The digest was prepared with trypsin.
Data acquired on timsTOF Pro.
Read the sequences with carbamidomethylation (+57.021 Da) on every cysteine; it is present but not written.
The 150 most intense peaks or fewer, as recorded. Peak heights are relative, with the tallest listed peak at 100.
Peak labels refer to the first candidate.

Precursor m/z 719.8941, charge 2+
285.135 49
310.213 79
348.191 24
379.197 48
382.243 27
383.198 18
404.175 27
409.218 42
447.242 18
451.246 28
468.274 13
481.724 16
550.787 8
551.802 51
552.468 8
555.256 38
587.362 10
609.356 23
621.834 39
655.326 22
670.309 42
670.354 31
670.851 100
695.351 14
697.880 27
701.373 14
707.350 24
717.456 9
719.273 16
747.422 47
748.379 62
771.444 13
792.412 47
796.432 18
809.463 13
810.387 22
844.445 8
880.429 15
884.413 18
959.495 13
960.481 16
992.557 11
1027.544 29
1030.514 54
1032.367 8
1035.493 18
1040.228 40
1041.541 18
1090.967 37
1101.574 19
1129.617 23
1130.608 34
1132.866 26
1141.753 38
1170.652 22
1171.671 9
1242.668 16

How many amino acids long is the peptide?
12 amino acid residues.

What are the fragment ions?
y3 447.24; y6 844.45; y8 1030.51; y10 1242.67; y10(2+) 621.83; y11(2+) 670.35; b3 310.21; b9 992.56; b10 1129.62

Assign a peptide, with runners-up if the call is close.
VPLVADIHFHYK
Match probability: 99%
Not ruled out: none

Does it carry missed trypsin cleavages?
No site was missed.

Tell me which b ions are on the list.
b3, b9 and b10.